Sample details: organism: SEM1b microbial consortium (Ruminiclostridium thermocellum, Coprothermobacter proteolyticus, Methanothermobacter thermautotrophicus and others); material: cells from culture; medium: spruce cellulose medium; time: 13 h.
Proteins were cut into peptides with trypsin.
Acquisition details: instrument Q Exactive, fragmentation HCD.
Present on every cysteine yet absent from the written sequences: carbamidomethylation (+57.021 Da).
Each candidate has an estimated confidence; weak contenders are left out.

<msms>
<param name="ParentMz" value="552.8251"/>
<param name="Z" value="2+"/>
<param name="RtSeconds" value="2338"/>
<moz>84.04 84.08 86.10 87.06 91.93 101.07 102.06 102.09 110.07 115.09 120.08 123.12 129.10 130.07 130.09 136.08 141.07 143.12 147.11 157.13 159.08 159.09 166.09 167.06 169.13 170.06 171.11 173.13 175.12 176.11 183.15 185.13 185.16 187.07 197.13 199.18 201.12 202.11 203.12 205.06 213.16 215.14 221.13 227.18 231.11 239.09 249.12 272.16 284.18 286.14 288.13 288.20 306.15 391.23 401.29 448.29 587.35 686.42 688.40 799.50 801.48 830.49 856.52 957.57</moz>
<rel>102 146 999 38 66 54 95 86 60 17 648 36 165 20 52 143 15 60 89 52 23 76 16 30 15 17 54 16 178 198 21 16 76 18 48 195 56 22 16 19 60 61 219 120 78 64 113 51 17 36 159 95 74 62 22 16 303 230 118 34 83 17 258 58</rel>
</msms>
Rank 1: FTGLVGEILR (0.99)
Mods: none
Chemical formula: C51H85N13O14
Error: +1.6 ppm
Taxon: Coprothermobacter proteolyticus
Fragment annotation: 86.10 (imm. L/I); 120.08 (imm. F); 587.35 (y5); 856.52 (y8); 686.42 (y6); 221.13 (a2); 199.18 (internal IL-CO); 175.12 (y1); 288.13 (b3-H2O); 227.18 (internal IL); 249.12 (b2); 84.04 (imm. E-H2O); 288.20 (y2); 102.06 (imm. E); 231.11 (b2-H2O); 185.16 (internal LV-CO); 306.15 (b3); 213.16 (internal LV); 143.12 (internal GL-CO); 957.57 (y9); 171.11 (internal GL); 272.16 (internal TGL); 286.14 (internal VGE); 799.50 (y7); 159.08 (internal TG); 401.29 (y3); 187.07 (internal GE); 141.07 (internal TG-H2O)